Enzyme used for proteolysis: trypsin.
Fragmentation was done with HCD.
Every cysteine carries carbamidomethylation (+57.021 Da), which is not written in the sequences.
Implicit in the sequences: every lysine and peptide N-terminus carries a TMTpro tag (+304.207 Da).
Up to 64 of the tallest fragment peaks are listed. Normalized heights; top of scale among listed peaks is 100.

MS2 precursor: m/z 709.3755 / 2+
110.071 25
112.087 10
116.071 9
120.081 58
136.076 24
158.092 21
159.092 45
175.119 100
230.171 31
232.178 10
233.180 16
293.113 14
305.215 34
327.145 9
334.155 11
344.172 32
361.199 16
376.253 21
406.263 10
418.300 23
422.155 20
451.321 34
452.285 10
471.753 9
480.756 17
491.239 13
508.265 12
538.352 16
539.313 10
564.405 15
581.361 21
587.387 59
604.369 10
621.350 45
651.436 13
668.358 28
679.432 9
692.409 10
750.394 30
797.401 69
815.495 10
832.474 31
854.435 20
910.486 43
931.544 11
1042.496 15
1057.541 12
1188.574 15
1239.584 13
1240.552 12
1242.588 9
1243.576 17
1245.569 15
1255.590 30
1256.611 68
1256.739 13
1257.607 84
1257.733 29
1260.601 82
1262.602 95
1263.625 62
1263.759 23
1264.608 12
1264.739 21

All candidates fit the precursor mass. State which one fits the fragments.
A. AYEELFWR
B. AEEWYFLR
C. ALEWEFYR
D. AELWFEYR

Candidate A.

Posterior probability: 99%
Peak annotations: y1 = 175.119; b4 = 797.401; imm. F = 120.081; y4 = 621.350; imm. W = 159.092; b5 = 910.486; intact tag = 305.215; y2-NH3 = 344.172; y5 = 750.394; b3 = 668.358; imm. Y = 136.076; y1-NH3 = 158.092; b1 = 376.253; int(YEE) = 422.155; y2 = 361.199; y7 = 1042.496; y3-NH3 = 491.239; y3 = 508.265; b6 = 1057.541; b2 = 539.313; imm. R-NH3 = 112.087
Probably mixed in: GLELDVVTIR [z=2] - y5 = 587.387; y7 = 815.495; b5 = 832.474; b6 = 931.544